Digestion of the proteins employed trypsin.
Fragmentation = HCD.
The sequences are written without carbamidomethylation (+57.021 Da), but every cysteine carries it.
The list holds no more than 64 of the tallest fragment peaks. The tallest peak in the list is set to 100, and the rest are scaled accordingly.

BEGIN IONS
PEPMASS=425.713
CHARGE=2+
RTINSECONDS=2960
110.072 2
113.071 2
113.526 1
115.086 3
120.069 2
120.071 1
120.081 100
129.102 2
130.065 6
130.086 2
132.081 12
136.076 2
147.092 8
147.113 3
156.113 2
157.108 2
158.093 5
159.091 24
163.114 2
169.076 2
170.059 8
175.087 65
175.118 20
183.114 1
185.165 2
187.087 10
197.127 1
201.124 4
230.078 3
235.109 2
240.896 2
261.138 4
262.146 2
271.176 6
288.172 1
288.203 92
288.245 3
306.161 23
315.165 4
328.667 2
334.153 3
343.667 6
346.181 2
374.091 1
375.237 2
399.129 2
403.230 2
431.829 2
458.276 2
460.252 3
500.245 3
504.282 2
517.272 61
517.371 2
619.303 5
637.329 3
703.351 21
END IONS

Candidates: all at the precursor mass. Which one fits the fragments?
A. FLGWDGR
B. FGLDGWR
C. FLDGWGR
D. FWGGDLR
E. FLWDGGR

Option: D; peptide: FWGGDLR.

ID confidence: 99%
Annotated peaks:
- imm F, 120.081
- y1-H2O, 157.108
- y1-NH3, 158.093
- imm W, 159.091
- y1, 175.118
- int(GGD), 230.078
- y2-NH3, 271.176
- y2, 288.203
- a2, 306.161
- b2, 334.153
- y6-NH3 2+, 343.667
- y3, 403.230
- y4, 460.252
- y5-NH3, 500.245
- y5, 517.272
- y6, 703.351